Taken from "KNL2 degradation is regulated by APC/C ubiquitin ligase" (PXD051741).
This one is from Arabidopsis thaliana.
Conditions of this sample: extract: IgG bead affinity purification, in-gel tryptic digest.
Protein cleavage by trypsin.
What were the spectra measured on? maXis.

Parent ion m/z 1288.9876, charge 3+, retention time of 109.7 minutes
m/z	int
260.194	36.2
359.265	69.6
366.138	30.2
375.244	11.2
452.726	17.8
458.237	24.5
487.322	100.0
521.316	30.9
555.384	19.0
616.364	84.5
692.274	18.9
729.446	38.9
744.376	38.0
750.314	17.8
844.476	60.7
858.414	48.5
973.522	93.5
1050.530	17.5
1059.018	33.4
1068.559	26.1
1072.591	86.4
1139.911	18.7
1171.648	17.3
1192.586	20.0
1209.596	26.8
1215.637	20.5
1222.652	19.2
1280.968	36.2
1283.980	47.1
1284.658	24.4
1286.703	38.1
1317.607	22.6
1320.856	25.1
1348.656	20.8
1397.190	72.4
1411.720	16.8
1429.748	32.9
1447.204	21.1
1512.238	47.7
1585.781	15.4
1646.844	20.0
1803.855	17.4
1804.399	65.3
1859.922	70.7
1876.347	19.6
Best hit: IDSSLVENPLFFLNDSETLSTLEEVVEDLEQVLK (strong)
Matched intensity: 48%
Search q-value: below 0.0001
Neutral mass: 3863.941 Da
Fragment ions:
m/z 260.194: y2+
m/z 359.265: y3+
m/z 487.322: y4+
m/z 616.364: y5+
m/z 729.446: y6+
m/z 744.376: b7+
m/z 844.476: y7+
m/z 858.414: b8+
m/z 973.522: y8+
m/z 1050.530: b10-H2O+
m/z 1068.559: b10+
m/z 1072.591: y9+
m/z 1171.648: y10+
m/z 1215.637: b11+
m/z 1411.720: y12-H2O+
m/z 1429.748: y12+